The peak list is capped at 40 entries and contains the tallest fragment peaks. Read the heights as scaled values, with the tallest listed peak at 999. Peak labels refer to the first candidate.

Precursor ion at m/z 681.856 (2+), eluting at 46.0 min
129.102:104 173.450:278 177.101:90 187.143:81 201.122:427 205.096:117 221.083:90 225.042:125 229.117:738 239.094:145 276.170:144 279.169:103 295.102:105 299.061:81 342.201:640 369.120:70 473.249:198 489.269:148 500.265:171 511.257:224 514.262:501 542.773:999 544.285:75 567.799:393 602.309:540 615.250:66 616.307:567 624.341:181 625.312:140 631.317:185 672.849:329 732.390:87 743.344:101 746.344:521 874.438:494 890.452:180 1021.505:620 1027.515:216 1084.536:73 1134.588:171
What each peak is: 279.17 [y2] | 473.25 [y4] | 544.29 [y5] | 631.32 [y6] | 746.34 [y7] | 874.44 [y8] | 1021.51 [y9] | 511.26 [y9++] | 1134.59 [y10] | 567.80 [y10++] | 624.34 [y11++] | 229.12 [b2] | 342.20 [b3] | 489.27 [b4] | 732.39 [b6] | 890.45 [b8] | 1027.52 [b9] | 514.26 [b9++] | 1084.54 [b10] | 542.77 [b10++] | 616.31 [b11++] | 201.12 [a2] | 672.85 [prec-H2O++] | 177.10 [GF-CO internal] | 205.10 [GF internal] | 276.17 [FK internal]
Sequence: DLLFKDSAHGFL [firm]
Monoisotopic mass: 1361.6980 Da | Bonds covered: 11 of 11 | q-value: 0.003 | Organism: Homo sapiens | Precursor neutral mass: 1361.697 Da | Termini: one end was not made by the enzyme | Order taken from the database: none

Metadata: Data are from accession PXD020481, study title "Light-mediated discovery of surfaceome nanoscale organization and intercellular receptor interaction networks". Sample details: organism: Homo sapiens; material: purified holo-transferrin coupled to thiorhodamine singlet oxygen generator; biocytin-hydrazide: none; method: nanoLC reversed phase C18, Orbitrap Fusion Lumos, data-dependent acquisition. For digestion, trypsin was used. Tandem mass spectra were obtained by HCD.